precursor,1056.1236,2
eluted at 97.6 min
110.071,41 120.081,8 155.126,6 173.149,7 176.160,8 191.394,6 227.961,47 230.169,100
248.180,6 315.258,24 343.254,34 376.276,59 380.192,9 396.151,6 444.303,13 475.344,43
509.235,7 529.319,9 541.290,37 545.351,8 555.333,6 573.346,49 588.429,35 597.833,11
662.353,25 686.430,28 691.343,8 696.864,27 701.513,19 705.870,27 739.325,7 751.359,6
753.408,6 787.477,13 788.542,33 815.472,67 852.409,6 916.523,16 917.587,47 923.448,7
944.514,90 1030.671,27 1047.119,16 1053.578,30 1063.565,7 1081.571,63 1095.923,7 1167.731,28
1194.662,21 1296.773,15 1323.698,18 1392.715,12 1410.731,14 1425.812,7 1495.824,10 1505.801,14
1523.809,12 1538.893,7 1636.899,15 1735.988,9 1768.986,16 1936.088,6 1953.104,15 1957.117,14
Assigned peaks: 110.071 is Imm-H; 230.169 is intact tag; 315.258 is a1; 343.254 is b1; 376.276 is y1; 380.192 is EHI internal; 396.151 is EEH internal; 444.303 is b2; 475.344 is y2; 509.235 is LEEH internal; 541.290 is b7++; 545.351 is a3; 555.333 is b3-H2O; 573.346 is b3; 588.429 is y3; 597.833 is b8++; 662.353 is b9++; 686.430 is b4; 696.864 is b10-H2O++; 701.513 is y4; 705.870 is b10++; 753.408 is b11-H2O++; 787.477 is a5; 788.542 is y5; 815.472 is b5; 916.523 is a6; 917.587 is y6; 944.514 is b6; 1030.671 is y7; 1047.119 is parent-H2O++; 1053.578 is a7; 1063.565 is b7-H2O; 1081.571 is b7; 1167.731 is y8; 1194.662 is b8; 1296.773 is y9; 1323.698 is b9; 1392.715 is b10-H2O; 1410.731 is b10; 1425.812 is y10; 1495.824 is a11; 1505.801 is b11-H2O; 1523.809 is b11; 1538.893 is y11; 1636.899 is b12; 1768.986 is y13
Ranked matches:
* [TMT6plex]-ITELEEHIESLIVK[TMT6plex], probability 0.99
PTMs: a TMT 6/10/11-plex tag on the N-terminus and a TMT 6/10/11-plex tag on K14; Chemical formula: C90[13C]8H165N19[15N]2O29; Calculated monoisotopic mass: 2110.2291 Da; Error: +1.7 ppm; Matched intensity: 87%; Bonds covered: 13 of 13; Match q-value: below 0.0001

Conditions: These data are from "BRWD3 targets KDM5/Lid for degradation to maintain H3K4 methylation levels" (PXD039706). Organism of origin: Drosophila melanogaster. The sample: material: embryos; time: 18-24 h after egg laying; extract: anti-HA immunoprecipitation; mixed conditions: BRWD3-HA IP and Oregon-R control IP, 3 replicates each. Protease used: trypsin. MS instrument: Orbitrap Fusion | fragmentation: HCD.